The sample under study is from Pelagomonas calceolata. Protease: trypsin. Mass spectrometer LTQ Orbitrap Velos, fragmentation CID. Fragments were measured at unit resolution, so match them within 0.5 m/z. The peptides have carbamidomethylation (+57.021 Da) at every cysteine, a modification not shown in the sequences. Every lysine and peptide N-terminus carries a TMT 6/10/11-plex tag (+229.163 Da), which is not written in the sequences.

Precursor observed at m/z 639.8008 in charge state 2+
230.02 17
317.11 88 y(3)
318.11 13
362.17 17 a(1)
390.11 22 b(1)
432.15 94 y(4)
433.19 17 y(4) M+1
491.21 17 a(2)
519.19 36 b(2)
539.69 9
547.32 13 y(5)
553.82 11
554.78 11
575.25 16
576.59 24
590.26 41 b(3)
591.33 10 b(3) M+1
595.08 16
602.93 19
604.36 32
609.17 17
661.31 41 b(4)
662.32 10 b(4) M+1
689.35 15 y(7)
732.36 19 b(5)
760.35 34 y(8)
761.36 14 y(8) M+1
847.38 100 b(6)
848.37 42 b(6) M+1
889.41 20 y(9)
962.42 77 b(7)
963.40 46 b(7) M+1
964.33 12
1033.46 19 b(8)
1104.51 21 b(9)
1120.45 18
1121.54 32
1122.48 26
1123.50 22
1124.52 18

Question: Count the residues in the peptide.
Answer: The peptide is 10 residues long.

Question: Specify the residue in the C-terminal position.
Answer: Arginine, written R.

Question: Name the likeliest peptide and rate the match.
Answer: CEAAADDAAR
How sure: 0.99

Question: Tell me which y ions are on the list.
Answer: y3, y4, y5, y7, y8 and y9.

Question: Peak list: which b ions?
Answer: b1, b2, b3, b4, b5, b6, b7, b8 and b9.

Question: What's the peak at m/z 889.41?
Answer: At m/z 889.41 the ion is y(9), which denotes the last 9 residues (EAAADDAAR), charge 1+.